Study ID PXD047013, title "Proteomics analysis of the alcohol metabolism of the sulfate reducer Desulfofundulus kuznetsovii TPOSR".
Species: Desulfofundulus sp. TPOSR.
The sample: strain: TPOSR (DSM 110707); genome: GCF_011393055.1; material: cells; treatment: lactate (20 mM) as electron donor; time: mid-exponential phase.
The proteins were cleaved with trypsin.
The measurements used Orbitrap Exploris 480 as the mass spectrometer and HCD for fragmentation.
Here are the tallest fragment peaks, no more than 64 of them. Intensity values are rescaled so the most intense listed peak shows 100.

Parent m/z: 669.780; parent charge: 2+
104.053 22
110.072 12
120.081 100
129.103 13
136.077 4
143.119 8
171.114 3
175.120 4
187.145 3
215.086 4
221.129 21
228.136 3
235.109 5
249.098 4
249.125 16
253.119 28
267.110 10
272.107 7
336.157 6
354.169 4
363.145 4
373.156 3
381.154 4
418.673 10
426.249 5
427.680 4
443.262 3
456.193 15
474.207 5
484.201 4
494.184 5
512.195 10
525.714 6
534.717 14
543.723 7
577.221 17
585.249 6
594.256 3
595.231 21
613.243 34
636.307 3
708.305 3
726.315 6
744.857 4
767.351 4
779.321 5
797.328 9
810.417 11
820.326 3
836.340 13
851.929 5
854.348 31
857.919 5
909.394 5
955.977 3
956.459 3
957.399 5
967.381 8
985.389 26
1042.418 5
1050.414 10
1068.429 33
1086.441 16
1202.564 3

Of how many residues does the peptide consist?
Its length is 13 residues.

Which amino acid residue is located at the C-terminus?
Serine, written S.

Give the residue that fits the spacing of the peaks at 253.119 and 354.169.
Taking the difference yields 101.050, in agreement with threonine (T), residue mass 101.048.

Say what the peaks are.
253.119: y2
354.169: y3
726.315: y7
267.110: b2
381.154: b4
512.195: b5
613.243: b6
797.328: b8
854.348: b9
427.680: b9++
985.389: b10
1086.441: b11
543.723: b11++
235.109: y2-H2O
336.157: y3-H2O
708.305: y7-H2O
249.098: b2-H2O
363.145: b4-H2O
494.184: b5-H2O
595.231: b6-H2O
779.321: b8-H2O
836.340: b9-H2O
418.673: b9-H2O++
967.381: b10-H2O
1068.429: b11-H2O
534.717: b11-H2O++
484.201: a5
585.249: a6
957.399: a10
221.129: internal TF-CO
249.125: internal TF
373.156: internal PSGM
474.207: internal PSGMT
104.053: imm M
110.072: imm H
120.081: imm F

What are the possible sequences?
1. EHGGMTPSGMTFS | 99%